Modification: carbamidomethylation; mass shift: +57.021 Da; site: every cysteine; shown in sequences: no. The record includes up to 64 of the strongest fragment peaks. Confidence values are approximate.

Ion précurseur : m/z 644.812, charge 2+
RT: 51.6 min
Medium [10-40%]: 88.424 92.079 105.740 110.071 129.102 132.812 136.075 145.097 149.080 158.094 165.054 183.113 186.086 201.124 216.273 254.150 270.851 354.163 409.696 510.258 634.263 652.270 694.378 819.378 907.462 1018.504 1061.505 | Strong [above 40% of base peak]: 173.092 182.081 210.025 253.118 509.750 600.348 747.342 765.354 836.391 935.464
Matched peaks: b7 836.391, y1 182.081, b8 935.464, y2 253.118, int(TA) 173.092, b9-H2O^2 509.750, b6 765.354, b6-H2O 747.342, immonium Y 136.075, b9-H2O 1018.504, b5 652.270, y3 354.163, int(VT-H2O) 183.113, b5-H2O 634.263, a8 907.462, int(TA-CO) 145.097, immonium H 110.071, b7-H2O^2 409.696, int(VT) 201.124
Best hit: EEQHQLAVTAY 99%
Chemical formula: C56H85N15O20; Theoretical neutral mass: 1287.6095 Da; Explained intensity: 63%; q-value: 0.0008; Protein match: Eukaryotic translation initiation factor 3 subunit A (EIF3A, Q14152); Protein positions: 547-557; Taxon: Homo sapiens; Precursor neutral mass: 1287.609 Da

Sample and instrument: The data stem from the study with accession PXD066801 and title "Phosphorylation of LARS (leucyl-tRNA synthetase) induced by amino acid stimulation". The sample was taken from Homo sapiens. Recorded for this sample: strain: HEK293T; material: cells; genotype: overexpression of FLAG-tagged LARS; extract: anti-FLAG affinity purification, in-gel digest of LARS band. Cleaved with trypsin. For these measurements the instrument was Orbitrap Eclipse.